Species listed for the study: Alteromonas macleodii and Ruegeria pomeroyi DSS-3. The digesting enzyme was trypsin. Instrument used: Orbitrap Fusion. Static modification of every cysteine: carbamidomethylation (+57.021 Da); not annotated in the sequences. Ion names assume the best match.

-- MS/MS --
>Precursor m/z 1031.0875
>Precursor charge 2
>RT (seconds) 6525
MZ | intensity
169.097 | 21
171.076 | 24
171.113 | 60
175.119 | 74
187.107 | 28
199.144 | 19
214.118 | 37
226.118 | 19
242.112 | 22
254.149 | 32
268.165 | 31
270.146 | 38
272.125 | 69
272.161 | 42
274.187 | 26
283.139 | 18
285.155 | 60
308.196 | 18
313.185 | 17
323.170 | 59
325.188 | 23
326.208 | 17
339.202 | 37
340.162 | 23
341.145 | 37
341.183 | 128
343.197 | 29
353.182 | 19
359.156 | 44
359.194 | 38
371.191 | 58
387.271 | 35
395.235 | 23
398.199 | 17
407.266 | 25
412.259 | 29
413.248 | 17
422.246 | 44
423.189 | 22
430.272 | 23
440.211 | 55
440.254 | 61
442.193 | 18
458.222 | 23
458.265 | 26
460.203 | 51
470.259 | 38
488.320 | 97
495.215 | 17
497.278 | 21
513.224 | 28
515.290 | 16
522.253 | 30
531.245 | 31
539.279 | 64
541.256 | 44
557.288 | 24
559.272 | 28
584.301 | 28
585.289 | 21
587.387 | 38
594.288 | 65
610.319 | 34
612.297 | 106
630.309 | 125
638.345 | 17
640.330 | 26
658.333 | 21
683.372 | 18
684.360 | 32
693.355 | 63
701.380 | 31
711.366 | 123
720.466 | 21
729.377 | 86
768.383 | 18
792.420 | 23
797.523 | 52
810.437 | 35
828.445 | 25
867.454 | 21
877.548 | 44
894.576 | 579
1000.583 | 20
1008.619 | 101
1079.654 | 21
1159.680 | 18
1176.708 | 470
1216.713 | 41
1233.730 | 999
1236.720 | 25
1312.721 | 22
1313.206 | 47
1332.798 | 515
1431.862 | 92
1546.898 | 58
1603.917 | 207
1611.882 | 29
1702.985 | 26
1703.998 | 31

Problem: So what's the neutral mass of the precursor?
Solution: 2060.160 Da, calculated as (m/z − 1.00728) × 2.

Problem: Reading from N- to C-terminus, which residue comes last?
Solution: That is arginine (R).

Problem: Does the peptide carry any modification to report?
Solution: Nope.

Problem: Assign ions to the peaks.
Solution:
175.119 → y1
274.187 → y2
387.271 → y3
488.320 → y4
587.387 → y5
797.523 → y7
894.576 → y8
1008.619 → y9
1079.654 → y10
1176.708 → y11
1233.730 → y12
1332.798 → y13
1431.862 → y14
1546.898 → y15
1603.917 → y16
1702.985 → y17
171.113 → b2
272.161 → b3
359.194 → b4
458.265 → b5
630.309 → b7
729.377 → b8
828.445 → b9
877.548 → y8-NH3
1159.680 → y11-NH3
1216.713 → y12-NH3
254.149 → b3-H2O
341.183 → b4-H2O
440.254 → b5-H2O
612.297 → b7-H2O
711.366 → b8-H2O
810.437 → b9-H2O
867.454 → b10-H2O
701.380 → a8
169.097 → internal PA
187.107 → internal SV
199.144 → internal VV
226.118 → internal GPA
272.125 → internal VGD
283.139 → internal PAN
308.196 → internal PPL
325.188 → internal VGPA
340.162 → internal GPAN
359.156 → internal SVGD
371.191 → internal VGDV
407.266 → internal PPLV
1703.998 → y17 13C

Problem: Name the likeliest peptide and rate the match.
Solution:
* VATSVGDVVGPANPPLVTLVR (0.99)

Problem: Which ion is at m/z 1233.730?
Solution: You are looking at y12 at m/z 1233.730, which corresponds to the last 12 residues (GPANPPLVTLVR), charge 1+.

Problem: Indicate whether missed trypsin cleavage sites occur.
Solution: The peptide contains none.

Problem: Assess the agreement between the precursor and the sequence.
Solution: The calculated m/z is 1031.0888, so the error is -1.2 ppm.